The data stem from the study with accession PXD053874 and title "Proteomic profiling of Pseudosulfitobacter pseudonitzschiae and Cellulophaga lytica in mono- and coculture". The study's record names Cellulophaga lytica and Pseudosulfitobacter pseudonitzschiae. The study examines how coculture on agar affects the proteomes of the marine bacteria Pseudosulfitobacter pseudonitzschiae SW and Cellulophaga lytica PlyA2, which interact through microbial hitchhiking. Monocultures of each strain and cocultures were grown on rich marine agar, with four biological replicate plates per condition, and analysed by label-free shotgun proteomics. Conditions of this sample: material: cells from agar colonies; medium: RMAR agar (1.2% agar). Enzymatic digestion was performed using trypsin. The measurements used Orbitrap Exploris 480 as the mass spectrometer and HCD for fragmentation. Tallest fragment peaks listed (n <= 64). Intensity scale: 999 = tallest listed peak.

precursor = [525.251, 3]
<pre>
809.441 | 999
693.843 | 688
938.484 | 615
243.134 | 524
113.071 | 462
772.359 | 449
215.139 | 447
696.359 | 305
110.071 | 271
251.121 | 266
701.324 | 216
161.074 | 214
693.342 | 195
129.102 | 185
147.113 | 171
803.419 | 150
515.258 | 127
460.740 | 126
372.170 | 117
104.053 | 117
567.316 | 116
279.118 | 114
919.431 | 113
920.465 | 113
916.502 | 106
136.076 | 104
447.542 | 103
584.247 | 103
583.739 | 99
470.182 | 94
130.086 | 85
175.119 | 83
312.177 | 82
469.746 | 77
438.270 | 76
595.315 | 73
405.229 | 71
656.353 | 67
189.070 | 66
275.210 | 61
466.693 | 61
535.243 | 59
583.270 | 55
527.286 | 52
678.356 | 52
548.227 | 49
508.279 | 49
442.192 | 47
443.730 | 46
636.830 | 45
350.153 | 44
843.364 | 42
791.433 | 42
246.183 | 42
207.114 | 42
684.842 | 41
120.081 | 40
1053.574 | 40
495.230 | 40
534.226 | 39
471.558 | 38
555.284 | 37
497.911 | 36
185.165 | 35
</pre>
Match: GMGGSMHIFSKEHR
Conf.: 0.99
Modified residues: none | Organism: Cellulophaga lytica | Order taken from the database: G1-M2, G3-M6, S10-E12
Peak assignments: y1 at 175.119, y2 at 312.177, y5 at 656.353, y6 at 803.419, y7 at 916.502, y8 at 1053.574, y8++ at 527.286, y12++ at 693.342, b2 at 189.070, a2 at 161.074, Imm-M at 104.053, Imm-H at 110.071, Imm-F at 120.081
Likely interfering peptide: MFAGEGGPER, charge 2, m/z 525.74; its peaks: b2 at 279.118, b3 at 350.153, y5 at 515.258, y7 at 701.324, y8 at 772.359, y9 at 919.431